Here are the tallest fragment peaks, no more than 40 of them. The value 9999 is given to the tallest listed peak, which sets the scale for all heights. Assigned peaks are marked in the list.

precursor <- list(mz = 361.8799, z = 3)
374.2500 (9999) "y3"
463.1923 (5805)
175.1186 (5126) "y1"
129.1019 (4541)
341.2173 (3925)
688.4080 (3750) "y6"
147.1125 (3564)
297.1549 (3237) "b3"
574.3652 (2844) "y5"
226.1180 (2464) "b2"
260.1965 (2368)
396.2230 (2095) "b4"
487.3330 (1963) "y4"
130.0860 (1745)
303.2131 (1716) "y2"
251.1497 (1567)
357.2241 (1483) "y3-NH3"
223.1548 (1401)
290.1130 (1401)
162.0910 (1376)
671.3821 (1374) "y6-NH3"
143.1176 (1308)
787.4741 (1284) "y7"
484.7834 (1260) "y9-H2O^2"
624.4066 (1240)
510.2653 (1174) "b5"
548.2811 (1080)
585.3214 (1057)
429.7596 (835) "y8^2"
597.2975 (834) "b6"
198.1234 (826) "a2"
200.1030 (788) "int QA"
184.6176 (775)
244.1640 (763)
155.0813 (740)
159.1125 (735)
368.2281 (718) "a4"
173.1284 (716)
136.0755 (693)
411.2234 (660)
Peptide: PQAVNSIAKR (very strong)
Theoretical neutral mass: 1082.6196 Da; Cleavages seen: 8 of 9; Protein: Sorcin (SRI, P30626); Organism: Homo sapiens; Stretches of unproven order: P1-Q2

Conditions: Material from Homo sapiens was analysed. Fragmentation technique: HCD.